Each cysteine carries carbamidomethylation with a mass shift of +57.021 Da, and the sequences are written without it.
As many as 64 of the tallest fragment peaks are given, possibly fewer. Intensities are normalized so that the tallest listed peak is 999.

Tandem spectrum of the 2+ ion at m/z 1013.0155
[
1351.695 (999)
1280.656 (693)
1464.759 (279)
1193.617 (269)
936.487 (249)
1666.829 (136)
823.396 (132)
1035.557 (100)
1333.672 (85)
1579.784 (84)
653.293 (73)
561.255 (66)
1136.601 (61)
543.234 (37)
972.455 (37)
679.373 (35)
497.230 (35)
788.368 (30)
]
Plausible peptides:
* LSSASDIASGTVLGLFEDSR (0.99)
PTMs: none
Monoisotopic mass: 2024.0062 Da
Error: +5.1 ppm
Bonds covered: 11 of 19
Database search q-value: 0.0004
Neutral mass: 2024.016 Da
Stretches of unproven order: L1-A4, G14-L15, F16-R20
Annotated peaks: b6-H2O at 543.234, b6 at 561.255, y5 at 653.293, y7 at 823.396, y8 at 936.487, b11-H2O at 972.455, y9 at 1035.557, y10 at 1136.601, y11 at 1193.617, y12 at 1280.656, y13-H2O at 1333.672, y13 at 1351.695, y14 at 1464.759, y15 at 1579.784, y16 at 1666.829

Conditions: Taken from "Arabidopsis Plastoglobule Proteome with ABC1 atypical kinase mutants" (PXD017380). Taxon: Arabidopsis thaliana. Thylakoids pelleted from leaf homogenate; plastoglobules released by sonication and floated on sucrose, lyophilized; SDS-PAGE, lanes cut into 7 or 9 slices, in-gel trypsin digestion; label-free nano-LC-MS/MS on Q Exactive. Sample details: strain: Col-0; time: 2.5 weeks growth; medium: soil, 16 hour photoperiod. Proteolytic enzyme: trypsin. Recorded on Q Exactive.